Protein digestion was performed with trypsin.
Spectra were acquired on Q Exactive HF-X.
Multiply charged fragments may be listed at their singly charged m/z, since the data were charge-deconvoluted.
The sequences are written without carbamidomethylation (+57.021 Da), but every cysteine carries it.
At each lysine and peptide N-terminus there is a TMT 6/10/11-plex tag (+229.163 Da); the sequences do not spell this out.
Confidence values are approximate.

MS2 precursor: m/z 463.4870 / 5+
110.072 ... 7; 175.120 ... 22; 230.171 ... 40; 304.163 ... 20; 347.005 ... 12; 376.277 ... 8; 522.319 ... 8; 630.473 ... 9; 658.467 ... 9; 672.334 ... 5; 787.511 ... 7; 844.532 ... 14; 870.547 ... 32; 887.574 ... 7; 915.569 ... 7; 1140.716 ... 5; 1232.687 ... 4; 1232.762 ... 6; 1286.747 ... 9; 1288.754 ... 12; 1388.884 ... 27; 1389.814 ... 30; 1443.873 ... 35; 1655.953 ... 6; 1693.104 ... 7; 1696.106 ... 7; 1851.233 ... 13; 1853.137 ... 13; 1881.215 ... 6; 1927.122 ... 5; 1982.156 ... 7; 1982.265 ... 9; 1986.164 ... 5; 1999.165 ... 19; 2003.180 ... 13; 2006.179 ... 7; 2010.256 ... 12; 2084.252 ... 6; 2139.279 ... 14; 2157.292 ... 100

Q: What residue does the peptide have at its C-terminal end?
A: Arginine, i.e. R.

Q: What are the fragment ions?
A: y1 at 175.12; y2 at 304.16; y6 at 672.33; y9 at 1443.87; y11 at 1655.95; b2 at 658.47; b4 at 870.55; b10 at 1881.22; b11 at 2010.26; a2 at 630.47; a11 at 1982.27; int. N[Deamidated]GKK at 887.57; cleaved tag at 230.17

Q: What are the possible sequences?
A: AKPN[Deamidated]GKKPAAEER
Match confidence: 99%